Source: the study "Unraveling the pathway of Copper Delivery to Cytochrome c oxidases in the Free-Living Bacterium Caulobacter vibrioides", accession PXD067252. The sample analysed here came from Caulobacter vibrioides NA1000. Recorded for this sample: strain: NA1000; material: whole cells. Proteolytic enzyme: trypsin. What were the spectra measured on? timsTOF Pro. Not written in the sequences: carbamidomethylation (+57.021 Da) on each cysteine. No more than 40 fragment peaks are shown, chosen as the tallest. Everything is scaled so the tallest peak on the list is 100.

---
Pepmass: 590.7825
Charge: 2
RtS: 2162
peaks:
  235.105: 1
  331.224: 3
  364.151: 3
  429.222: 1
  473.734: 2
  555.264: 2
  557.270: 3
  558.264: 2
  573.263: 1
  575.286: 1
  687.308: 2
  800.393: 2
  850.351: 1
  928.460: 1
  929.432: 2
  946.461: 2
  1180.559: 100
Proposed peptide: AYELEEDRR
Reliability: high, 99%
Next best: none close
Modified residues: none
Chemical formula: C49H77N15O19
Share of listed intensity explained: 99%
Bond coverage: 5 of 8
Ion assignments:
1180.559,parent+
331.224,y2+
364.151,b3+
557.270,y4-H2O+
929.432,y7-NH3+
800.393,y6-NH3+
555.264,y8++
687.308,y5-NH3+
946.461,y7+
558.264,y4-NH3+
473.734,y7++
850.351,b7+
575.286,y4+
928.460,y7-H2O+
235.105,b2+
429.222,y3-NH3+